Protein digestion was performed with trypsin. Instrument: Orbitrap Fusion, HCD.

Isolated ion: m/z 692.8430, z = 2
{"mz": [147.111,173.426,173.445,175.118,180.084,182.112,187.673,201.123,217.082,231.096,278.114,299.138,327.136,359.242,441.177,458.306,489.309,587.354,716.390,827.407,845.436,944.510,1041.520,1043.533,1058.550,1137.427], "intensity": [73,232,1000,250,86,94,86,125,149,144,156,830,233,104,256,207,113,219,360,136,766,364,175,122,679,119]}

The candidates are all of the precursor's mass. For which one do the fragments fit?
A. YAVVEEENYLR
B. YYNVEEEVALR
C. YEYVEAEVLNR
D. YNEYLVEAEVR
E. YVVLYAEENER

Selected: B, YYNVEEEVALR.

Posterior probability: 0.99
Fragment matches: y1 (175.12) | YN internal (278.11) | a2 (299.14) | b2 (327.14) | y3 (359.24) | b3 (441.18) | y4 (458.31) | y5 (587.35) | y6 (716.39) | y7 (845.44) | y8 (944.51) | y9-NH3 (1041.52) | y9 (1058.55)